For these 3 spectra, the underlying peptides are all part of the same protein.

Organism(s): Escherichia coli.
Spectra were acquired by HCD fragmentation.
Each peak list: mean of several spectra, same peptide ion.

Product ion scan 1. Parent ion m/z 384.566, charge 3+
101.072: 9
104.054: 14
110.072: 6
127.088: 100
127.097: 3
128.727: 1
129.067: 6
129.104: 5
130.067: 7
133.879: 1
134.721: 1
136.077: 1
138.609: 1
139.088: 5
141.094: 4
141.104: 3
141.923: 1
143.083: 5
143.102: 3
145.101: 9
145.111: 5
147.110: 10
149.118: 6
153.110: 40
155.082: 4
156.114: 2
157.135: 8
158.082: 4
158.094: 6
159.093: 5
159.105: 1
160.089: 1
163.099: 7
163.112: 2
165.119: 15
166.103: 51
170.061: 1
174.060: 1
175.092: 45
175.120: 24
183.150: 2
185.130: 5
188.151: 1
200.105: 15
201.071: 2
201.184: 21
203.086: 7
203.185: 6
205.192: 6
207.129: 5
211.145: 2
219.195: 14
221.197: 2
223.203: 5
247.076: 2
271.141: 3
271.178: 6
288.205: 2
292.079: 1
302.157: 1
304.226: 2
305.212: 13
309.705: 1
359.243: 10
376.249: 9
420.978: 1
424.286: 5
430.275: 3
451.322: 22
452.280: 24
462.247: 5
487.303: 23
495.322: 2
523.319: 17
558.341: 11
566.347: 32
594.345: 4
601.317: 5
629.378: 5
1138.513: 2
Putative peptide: [iTRAQ8plex]-FAAAGAAIR
Confidence in the match: 99%
Next best: none
Explained peaks: y1+ at 175.120 | b1+ at 452.280 | y5+ at 487.303 | b2+ at 523.319 | AAG internal at 200.105 | whole tag at 305.212 | y6+ at 558.341 | y3+ at 359.243 | y1-NH3+ at 158.094 | y2-NH3+ at 271.178 | y4-NH3++ at 207.129 | a1+ at 424.286 | y7+ at 629.378 | y4+ at 430.275 | AAAG internal at 271.141 | a2+ at 495.322 | y2+ at 288.205

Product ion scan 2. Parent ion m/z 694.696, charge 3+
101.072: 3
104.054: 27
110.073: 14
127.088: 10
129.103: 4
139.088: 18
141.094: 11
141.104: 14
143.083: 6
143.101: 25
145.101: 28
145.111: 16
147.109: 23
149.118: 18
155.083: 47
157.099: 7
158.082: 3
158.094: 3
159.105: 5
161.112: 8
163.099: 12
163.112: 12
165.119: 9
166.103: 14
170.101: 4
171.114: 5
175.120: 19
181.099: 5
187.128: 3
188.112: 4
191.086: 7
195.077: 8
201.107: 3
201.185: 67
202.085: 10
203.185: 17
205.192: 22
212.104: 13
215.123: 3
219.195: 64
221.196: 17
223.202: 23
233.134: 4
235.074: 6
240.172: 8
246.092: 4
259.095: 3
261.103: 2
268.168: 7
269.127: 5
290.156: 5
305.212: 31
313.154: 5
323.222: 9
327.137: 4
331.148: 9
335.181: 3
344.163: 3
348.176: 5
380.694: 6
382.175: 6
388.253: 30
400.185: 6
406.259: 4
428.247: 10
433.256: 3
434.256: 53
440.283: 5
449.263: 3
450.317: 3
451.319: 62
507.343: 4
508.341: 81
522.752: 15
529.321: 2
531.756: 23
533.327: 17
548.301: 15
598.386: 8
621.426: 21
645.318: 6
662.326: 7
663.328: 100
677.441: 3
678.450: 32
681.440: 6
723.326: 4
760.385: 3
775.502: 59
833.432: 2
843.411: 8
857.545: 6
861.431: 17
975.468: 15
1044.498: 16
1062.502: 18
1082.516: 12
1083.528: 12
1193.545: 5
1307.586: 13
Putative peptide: [iTRAQ8plex]-ENDPTNSMNPGIGK[iTRAQ8plex]
Confidence in the match: 99%
Next best: none
Explained peaks: b3+ at 663.328 | y2+ at 508.341 | y1+ at 451.319 | y5+ at 775.502 | b1+ at 434.256 | y4+ at 678.450 | whole tag at 305.212 | y5++ at 388.253 | imm. M at 104.054 | y3+ at 621.426 | b7+ at 1062.502 | b5+ at 861.431 | b7-H2O+ at 1044.498 | b2+ at 548.301 | b6+ at 975.468 | b9+ at 1307.586 | b5-H2O+ at 843.411 | PGI internal at 268.168 | b3-H2O+ at 645.318 | PTNS internal at 400.185 | NPG internal at 269.127 | b8+ at 1193.545 | PTN internal at 313.154 | NDP internal at 327.137 | a1+ at 406.259 | b4+ at 760.385 | a5+ at 833.432

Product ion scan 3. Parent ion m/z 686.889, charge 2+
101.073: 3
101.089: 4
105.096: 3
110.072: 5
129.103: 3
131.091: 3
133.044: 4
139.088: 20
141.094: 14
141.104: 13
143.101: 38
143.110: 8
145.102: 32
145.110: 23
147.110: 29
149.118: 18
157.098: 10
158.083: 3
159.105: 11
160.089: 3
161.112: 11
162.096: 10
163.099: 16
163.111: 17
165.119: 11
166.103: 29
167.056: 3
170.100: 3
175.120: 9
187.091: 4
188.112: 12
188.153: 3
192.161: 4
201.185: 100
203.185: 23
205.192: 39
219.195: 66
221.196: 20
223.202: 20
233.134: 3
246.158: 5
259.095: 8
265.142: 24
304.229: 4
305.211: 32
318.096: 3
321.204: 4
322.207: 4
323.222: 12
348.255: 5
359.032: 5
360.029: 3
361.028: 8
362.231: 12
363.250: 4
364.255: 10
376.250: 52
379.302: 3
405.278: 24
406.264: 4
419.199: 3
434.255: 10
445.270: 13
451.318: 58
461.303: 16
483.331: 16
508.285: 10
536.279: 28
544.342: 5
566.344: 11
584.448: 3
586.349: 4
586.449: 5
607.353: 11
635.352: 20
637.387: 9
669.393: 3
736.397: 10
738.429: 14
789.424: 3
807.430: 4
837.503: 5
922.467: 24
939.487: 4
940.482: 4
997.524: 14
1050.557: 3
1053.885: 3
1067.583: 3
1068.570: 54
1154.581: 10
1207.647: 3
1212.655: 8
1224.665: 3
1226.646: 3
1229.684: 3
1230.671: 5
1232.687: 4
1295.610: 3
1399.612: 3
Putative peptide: [iTRAQ8plex]-AC[Carbamidomethyl]VTADK[iTRAQ8plex]
Confidence in the match: 99%
Next best: none
Explained peaks: y1+ at 451.318 | b1+ at 376.250 | whole tag at 305.211 | b2+ at 536.279 | b6+ at 922.467 | b3+ at 635.352 | y4+ at 738.429 | y6+ at 997.524 | a3+ at 607.353 | y2+ at 566.344 | b4+ at 736.397 | a2+ at 508.285 | y3+ at 637.387 | y5+ at 837.503 | a1+ at 348.255 | b5+ at 807.430 | imm. C(cam) at 133.044 | b5-H2O+ at 789.424

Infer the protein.
Quinone-dependent D-lactate dehydrogenase (dld, P06149).

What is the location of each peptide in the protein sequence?
ACVTADK (64-70), FAAAGAAIR (435-443), ENDPTNSMNPGIGK (547-560).

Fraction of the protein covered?
Sequence coverage is 5% (30 of 571 residues).